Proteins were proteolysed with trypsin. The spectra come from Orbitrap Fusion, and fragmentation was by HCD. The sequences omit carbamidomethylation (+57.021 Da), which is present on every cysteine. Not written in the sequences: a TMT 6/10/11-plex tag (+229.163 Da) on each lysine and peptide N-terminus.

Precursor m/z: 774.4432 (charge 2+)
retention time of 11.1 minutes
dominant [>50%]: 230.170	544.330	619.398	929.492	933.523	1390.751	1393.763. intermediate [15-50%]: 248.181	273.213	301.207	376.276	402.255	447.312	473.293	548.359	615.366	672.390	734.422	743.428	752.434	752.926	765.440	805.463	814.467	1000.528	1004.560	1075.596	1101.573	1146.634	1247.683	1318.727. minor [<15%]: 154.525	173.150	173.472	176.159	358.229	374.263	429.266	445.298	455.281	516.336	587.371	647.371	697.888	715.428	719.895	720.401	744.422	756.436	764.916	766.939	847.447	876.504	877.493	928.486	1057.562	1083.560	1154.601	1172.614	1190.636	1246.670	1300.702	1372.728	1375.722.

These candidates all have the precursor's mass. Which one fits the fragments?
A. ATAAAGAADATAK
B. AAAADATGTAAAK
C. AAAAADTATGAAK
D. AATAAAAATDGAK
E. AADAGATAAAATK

Option A. The matched b and y ions number 24 for A, 6 for B, 6 for C, 13 for D and 8 for E.

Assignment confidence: very strong, 99%
Peak annotations: {"tag ion": 230.170, "a1": 273.213, "b1": 301.207, "a2": 374.263, "y1": 376.276, "b2": 402.255, "a3": 445.298, "y2": 447.312, "b3-18": 455.281, "b3": 473.293, "a4": 516.336, "b4": 544.330, "y3": 548.359, "a5": 587.371, "b5": 615.366, "y4": 619.398, "b6": 672.390, "a7": 715.428, "y5": 734.422, "b7": 743.428, "parent-18(2+)": 765.440, "y6": 805.463, "b8": 814.467, "y7": 876.504, "b9": 929.492, "y8": 933.523, "b10": 1000.528, "y9": 1004.560, "y10": 1075.596, "b11-18": 1083.560, "b11": 1101.573, "y11": 1146.634, "b12-18": 1154.601, "b12": 1172.614, "y12": 1247.683}